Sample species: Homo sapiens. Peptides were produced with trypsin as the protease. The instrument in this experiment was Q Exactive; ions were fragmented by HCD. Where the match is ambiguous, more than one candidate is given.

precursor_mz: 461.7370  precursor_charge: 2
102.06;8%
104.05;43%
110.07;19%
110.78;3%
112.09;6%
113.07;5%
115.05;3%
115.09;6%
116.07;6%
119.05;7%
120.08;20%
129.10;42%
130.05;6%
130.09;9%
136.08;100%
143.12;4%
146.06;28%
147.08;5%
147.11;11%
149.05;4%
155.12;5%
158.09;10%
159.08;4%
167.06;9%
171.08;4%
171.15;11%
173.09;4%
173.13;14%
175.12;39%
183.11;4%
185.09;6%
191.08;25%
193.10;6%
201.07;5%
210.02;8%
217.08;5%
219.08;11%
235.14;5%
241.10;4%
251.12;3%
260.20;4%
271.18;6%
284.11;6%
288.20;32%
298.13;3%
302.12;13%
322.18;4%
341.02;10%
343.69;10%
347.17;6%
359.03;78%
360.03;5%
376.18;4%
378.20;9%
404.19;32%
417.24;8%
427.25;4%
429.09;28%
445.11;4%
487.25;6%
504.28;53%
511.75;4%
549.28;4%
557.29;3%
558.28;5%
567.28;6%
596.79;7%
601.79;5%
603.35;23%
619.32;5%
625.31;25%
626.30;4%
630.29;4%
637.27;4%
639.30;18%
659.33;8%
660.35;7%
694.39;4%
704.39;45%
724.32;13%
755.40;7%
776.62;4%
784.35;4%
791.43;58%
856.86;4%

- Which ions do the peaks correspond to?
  [(791.43, "y7"), (504.28, "y4"), (704.39, "y6"), (104.05, "imm(M)"), (175.12, "y1"), (288.20, "y2"), (191.08, "a2"), (603.35, "y5"), (302.12, "b3-H2O"), (219.08, "b2"), (158.09, "y1-NH3"), (343.69, "y6-H2O++"), (102.06, "imm(E)"), (417.24, "y3"), (271.18, "y2-NH3"), (487.25, "y4-NH3"), (112.09, "imm(R-NH3)"), (201.07, "b2-H2O")]

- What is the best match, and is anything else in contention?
  #1 MSTVSELR - almost certain, 99%

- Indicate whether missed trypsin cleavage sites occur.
  Missed sites: 0.

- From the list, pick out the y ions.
  y1, y2, y3, y4, y5, y6 and y7.

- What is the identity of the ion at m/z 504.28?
  The peak at m/z 504.28 is the ion y4, which here means the last 4 residues (SELR), charge 1+.

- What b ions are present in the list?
  b2.